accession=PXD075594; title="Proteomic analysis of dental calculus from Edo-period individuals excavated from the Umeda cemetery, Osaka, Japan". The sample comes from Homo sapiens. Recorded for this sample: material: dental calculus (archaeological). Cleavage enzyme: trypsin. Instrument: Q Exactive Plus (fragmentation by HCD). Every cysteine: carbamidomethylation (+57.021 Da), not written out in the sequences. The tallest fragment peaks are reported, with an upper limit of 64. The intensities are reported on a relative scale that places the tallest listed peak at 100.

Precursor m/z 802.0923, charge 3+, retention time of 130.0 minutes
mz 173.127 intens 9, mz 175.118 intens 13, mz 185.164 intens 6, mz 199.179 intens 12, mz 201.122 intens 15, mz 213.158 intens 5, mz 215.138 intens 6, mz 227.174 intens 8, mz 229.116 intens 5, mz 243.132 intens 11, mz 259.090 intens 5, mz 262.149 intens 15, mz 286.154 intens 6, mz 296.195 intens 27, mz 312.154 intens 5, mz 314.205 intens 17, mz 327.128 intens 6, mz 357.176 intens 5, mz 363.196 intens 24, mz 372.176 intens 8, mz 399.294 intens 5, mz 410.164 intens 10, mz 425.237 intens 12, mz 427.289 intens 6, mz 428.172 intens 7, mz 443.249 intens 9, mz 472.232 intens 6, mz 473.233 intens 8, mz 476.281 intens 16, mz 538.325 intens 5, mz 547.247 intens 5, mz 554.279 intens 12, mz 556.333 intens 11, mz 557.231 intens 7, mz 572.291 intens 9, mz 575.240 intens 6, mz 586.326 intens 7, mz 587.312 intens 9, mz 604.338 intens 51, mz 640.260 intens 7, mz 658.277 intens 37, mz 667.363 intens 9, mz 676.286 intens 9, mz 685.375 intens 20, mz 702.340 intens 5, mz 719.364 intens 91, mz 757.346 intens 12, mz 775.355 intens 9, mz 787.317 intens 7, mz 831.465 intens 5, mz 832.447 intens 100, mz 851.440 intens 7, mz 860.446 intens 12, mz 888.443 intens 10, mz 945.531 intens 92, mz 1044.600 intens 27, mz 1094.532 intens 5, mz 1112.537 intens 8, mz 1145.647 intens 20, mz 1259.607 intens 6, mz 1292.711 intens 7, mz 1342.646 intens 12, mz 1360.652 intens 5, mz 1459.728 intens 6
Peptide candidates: {"LSLLEEPGN(+0.98)GTFTVILN(+0.98)QLTSR": "fairly confident, 90%"}
Chemical formula: C106H174N26O37; Backbone bonds with an ion: 16 of 21; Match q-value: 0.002; Protein: Polymeric immunoglobulin receptor (PIGR, P01833); Species: Homo sapiens
Fragment assignments:
mz 173.127 intens 9 [a2], mz 175.118 intens 13 [y1], mz 185.164 intens 6 [internal VI-CO], mz 199.179 intens 12 [internal LL-CO], mz 201.122 intens 15 [b2], mz 213.158 intens 5 [internal VI], mz 215.138 intens 6 [internal LT], mz 227.174 intens 8 [internal LL], mz 229.116 intens 5 [internal LN(+0.98)], mz 243.132 intens 11 [internal LE], mz 259.090 intens 5 [internal EE], mz 262.149 intens 15 [y2], mz 286.154 intens 6 [none], mz 296.195 intens 27 [b3-H2O], mz 312.154 intens 5 [none], mz 314.205 intens 17 [b3], mz 327.128 intens 6 [internal PGN(+0.98)G], mz 357.176 intens 5 [internal LN(+0.98)Q], mz 363.196 intens 24 [y3], mz 372.176 intens 8 [internal LEE], mz 399.294 intens 5 [a4], mz 410.164 intens 10 [none], mz 425.237 intens 12 [none], mz 427.289 intens 6 [b4], mz 428.172 intens 7 [internal PGN(+0.98)GT], mz 443.249 intens 9 [internal SLLE], mz 472.232 intens 6 [none], mz 473.233 intens 8 [none], mz 476.281 intens 16 [y4], mz 538.325 intens 5 [b5-H2O], mz 547.247 intens 5 [none], mz 554.279 intens 12 [none], mz 556.333 intens 11 [b5], mz 557.231 intens 7 [none], mz 572.291 intens 9 [none], mz 575.240 intens 6 [internal PGN(+0.98)GTF], mz 586.326 intens 7 [y5-H2O], mz 587.312 intens 9 [y5-NH3], mz 604.338 intens 51 [y5], mz 640.260 intens 7 [none], mz 658.277 intens 37 [none], mz 667.363 intens 9 [b6-H2O], mz 676.286 intens 9 [none], mz 685.375 intens 20 [b6], mz 702.340 intens 5 [y6-NH3], mz 719.364 intens 91 [y6], mz 757.346 intens 12 [none], mz 775.355 intens 9 [none], mz 787.317 intens 7 [none], mz 831.465 intens 5 [none], mz 832.447 intens 100 [y7], mz 851.440 intens 7 [y16-H2O^2], mz 860.446 intens 12 [y16^2], mz 888.443 intens 10 [none], mz 945.531 intens 92 [y8], mz 1044.600 intens 27 [y9], mz 1094.532 intens 5 [b11-H2O], mz 1112.537 intens 8 [b11], mz 1145.647 intens 20 [y10], mz 1259.607 intens 6 [b12], mz 1292.711 intens 7 [y11], mz 1342.646 intens 12 [b13-H2O], mz 1360.652 intens 5 [b13], mz 1459.728 intens 6 [b14]